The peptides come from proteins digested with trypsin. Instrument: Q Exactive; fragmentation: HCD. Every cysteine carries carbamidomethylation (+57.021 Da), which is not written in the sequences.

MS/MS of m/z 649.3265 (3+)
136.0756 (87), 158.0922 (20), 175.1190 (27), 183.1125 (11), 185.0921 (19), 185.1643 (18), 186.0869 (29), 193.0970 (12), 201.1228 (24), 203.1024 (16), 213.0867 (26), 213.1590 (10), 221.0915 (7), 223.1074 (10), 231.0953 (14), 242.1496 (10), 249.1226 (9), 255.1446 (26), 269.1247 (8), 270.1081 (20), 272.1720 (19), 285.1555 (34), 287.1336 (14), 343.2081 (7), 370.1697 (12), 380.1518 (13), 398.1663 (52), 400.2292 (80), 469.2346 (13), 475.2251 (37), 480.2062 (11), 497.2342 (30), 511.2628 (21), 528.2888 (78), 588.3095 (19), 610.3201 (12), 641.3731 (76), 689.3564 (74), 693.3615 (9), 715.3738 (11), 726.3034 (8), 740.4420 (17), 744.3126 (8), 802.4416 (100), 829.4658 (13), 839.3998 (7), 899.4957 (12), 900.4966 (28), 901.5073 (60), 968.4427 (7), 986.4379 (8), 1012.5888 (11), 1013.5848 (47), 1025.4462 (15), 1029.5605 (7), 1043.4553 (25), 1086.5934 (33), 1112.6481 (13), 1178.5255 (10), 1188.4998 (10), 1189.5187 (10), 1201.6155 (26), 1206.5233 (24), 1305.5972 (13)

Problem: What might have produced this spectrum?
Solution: EVAFHCLEGYVLQGAPR
Match confidence: near certain, 99%
Close rivals: n/a

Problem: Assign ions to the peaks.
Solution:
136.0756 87 immonium Y
158.0922 20 y1-NH3
175.1190 27 y1
183.1125 11 unassigned
185.0921 19 unassigned
185.1643 18 unassigned
186.0869 29 unassigned
193.0970 12 unassigned
201.1228 24 a2
203.1024 16 unassigned
213.0867 26 unassigned
213.1590 10 unassigned
221.0915 7 unassigned
223.1074 10 unassigned
231.0953 14 unassigned
242.1496 10 unassigned
249.1226 9 unassigned
255.1446 26 y2-NH3
269.1247 8 unassigned
270.1081 20 unassigned
272.1720 19 y2
285.1555 34 unassigned
287.1336 14 unassigned
343.2081 7 y3
370.1697 12 unassigned
380.1518 13 unassigned
398.1663 52 unassigned
400.2292 80 y4
469.2346 13 unassigned
475.2251 37 unassigned
480.2062 11 unassigned
497.2342 30 unassigned
511.2628 21 y5-NH3
528.2888 78 y5
588.3095 19 unassigned
610.3201 12 unassigned
641.3731 76 y6
689.3564 74 unassigned
693.3615 9 unassigned
715.3738 11 unassigned
726.3034 8 b6-H2O
740.4420 17 y7
744.3126 8 b6
802.4416 100 unassigned
829.4658 13 unassigned
839.3998 7 unassigned
899.4957 12 unassigned
900.4966 28 unassigned
901.5073 60 unassigned
968.4427 7 unassigned
986.4379 8 b8
1012.5888 11 unassigned
1013.5848 47 unassigned
1025.4462 15 b9-H2O
1029.5605 7 unassigned
1043.4553 25 b9
1086.5934 33 unassigned
1112.6481 13 unassigned
1178.5255 10 a10
1188.4998 10 unassigned
1189.5187 10 unassigned
1201.6155 26 unassigned
1206.5233 24 b10
1305.5972 13 b11

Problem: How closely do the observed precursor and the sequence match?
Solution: Calc. m/z 649.3245, error +3.1 ppm.